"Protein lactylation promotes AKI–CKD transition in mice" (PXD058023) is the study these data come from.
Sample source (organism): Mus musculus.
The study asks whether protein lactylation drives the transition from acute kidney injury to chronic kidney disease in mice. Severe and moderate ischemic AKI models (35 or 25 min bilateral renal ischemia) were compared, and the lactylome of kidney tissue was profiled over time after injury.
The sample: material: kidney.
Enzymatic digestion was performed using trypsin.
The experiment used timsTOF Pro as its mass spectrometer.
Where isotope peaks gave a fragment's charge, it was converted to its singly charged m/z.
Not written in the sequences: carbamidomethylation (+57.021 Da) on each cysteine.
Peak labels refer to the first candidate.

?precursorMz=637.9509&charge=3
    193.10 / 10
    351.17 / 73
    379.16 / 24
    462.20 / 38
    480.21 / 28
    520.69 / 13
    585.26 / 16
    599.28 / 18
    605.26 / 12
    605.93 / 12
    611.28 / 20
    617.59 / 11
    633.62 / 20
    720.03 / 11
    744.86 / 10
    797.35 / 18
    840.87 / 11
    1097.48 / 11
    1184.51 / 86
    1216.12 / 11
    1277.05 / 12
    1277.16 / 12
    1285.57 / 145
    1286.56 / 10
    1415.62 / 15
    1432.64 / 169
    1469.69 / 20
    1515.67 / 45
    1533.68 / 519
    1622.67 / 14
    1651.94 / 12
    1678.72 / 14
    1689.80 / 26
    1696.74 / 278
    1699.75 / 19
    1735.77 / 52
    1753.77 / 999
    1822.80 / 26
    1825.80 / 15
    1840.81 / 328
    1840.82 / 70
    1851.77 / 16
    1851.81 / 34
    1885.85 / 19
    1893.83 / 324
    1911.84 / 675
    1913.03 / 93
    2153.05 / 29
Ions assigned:
  1184.51 y8
  1285.57 y9 +T
  1432.64 y10 +F
  1533.68 y11 +T
  1696.74 y12 +Y
  1753.77 y13 +G
  585.26 y13+++
  1840.81 y14 +S
  379.16 b4
  480.21 b5 +T
  1415.62 y10-NH3
  1469.69 y11-CH4SO
  1515.67 y11-H2O
  1678.72 y12-H2O
  1735.77 y13-H2O
  1822.80 y14-H2O
  462.20 b5-H2O
  351.17 a4
  1911.84 parent
Putative IDs:
1. ASGYTFTNYYM[Oxidation]HWVR (0.99)
Elemental formula: C89H118N22O24S
Theoretical neutral mass: 1910.8410 Da
Error: -5.3 ppm
Intensity explained: 80%
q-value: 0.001
Protein match: Igh protein (Igh, Q4VAB6)
Location: 43-57